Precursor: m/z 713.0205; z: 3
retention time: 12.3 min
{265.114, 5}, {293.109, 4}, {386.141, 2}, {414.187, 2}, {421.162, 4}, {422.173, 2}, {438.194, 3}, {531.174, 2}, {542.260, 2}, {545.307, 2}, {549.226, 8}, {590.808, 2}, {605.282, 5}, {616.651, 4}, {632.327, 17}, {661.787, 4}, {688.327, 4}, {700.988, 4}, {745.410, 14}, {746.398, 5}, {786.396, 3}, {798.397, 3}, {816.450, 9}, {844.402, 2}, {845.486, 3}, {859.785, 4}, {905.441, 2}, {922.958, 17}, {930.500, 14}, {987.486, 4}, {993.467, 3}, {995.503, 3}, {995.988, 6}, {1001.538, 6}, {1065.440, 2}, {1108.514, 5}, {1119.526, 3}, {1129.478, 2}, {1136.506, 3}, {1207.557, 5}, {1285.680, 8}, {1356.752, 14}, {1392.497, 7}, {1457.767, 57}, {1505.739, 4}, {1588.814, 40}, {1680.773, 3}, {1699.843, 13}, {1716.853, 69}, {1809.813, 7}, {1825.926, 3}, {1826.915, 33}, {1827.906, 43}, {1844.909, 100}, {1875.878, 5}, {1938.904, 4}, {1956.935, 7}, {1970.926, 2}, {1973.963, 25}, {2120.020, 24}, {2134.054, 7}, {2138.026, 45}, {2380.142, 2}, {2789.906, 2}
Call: YEQQMTARQANALSRQLE (prob. 99%)
Cleavages seen: 14 of 17
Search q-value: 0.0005
Protein: CREB-regulated transcription coactivator 1 (Crtc1, Q68ED7)
Position in protein: 485-502
Organism: Mus musculus
Precursor neutral mass: 2136.040 Da
Interpreted peaks:
y4+ 545.307
y5+ 632.327
y6+ 745.410
y7+ 816.450
y8+ 930.500
y9+ 1001.538
y11+ 1285.680
y12+ 1356.752
y13+ 1457.767
y14+ 1588.814
y15+ 1716.853
y16+ 1844.909
y16++ 922.958
y17+ 1973.963
y17++ 987.486
b2+ 293.109
b3+ 421.162
b4+ 549.226
b9+ 1136.506
b10+ 1207.557
b13+ 1505.739
b17++ 995.503
y14-NH3++ 786.396
y15-NH3+ 1699.843
y16-H2O+ 1826.915
y16-NH3+ 1827.906
y17-NH3+ 1956.935
a2+ 265.114
a9+ 1108.514

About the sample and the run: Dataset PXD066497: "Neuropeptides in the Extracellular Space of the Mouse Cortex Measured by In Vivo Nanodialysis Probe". In terms of species, the sample is from Mus musculus. Dialysate: collected in capillaries, C18 ZipTip cleanup. Tissue: three-step extraction (water, acidified acetone, 0.25% formic acid). nanoElute C18 column (75 µm x 150 mm), 0.1% formic acid/acetonitrile gradient, timsTOF Pro, DDA-PASEF or PRM-PASEF. Undigested sample; no protease applied. Run on timsTOF Pro.